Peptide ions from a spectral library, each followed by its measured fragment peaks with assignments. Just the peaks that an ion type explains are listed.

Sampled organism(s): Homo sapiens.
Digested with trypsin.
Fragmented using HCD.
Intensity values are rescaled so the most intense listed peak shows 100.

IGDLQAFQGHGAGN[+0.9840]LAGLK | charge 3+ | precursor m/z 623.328
101.071 24 immonium Q
110.072 15 immonium H
120.081 61 immonium F
129.103 49 y1-H2O
130.087 20 y1-NH3
143.118 26 a2
147.113 58 y1
171.113 37 b2
201.124 61 internal DL-CO
229.118 22 internal DL
242.150 25 internal LQ
260.197 19 y2
286.140 100 b3
300.156 17 internal N[+0.9840]LA
317.220 29 y3
371.231 23 y4-NH3
501.341 21 y5
553.788 14 y12-NH3++
635.834 42 y13++
671.350 68 y14++
726.870 48 y15-NH3++
735.379 30 y15++
791.924 24 y16++
801.447 63 y9
849.433 25 y17++
877.946 81 y18++
938.498 36 y10
995.528 39 y11
Confidence: 0.99

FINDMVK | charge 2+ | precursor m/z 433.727
120.081 40 immonium F
129.103 2 y1-H2O
130.087 2 y1-NH3
147.113 5 y1
230.077 2 internal ND
233.165 72 a2
246.181 3 y2
261.160 16 b2
360.192 1 y6++
361.118 8 internal NDM
375.202 1 b3
377.223 4 y3
425.215 1 prec-NH3++
460.187 4 internal NDMV
490.233 1 b4
492.250 4 y4
589.266 4 y5-NH3
606.293 100 y5
719.376 24 y6
Confidence: 0.99

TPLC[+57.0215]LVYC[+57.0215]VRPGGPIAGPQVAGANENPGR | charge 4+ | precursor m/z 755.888
127.087 2 internal PG-CO
129.066 3 internal AG
155.082 13 internal PG
171.113 6 a2
175.119 5 y1
183.149 3 internal PL-CO
198.125 3 internal PQ-CO
199.109 4 b2
200.140 6 internal QV-CO
211.144 3 internal PL
212.103 2 internal NP
226.119 43 internal PQ
228.135 5 internal QV
232.141 2 y2
244.094 3 internal NE
283.140 20 internal GPQ
312.164 4 y3-NH3
312.196 4 b3
325.185 5 internal PQV
329.194 28 y3
354.176 5 internal AGPQ
371.178 3 internal PLC[+57.0215]
443.237 13 y4
472.220 5 b4
572.279 14 y5
585.308 11 b5
669.289 3 y6-NH3
684.374 13 b6
686.321 28 y6
797.353 9 y8-NH3
814.383 100 y8
868.401 5 y9-NH3
885.418 58 y9
906.467 4 b17++
984.480 17 y10
1095.525 5 y11-NH3
1106.550 4 b9
Confidence: 0.99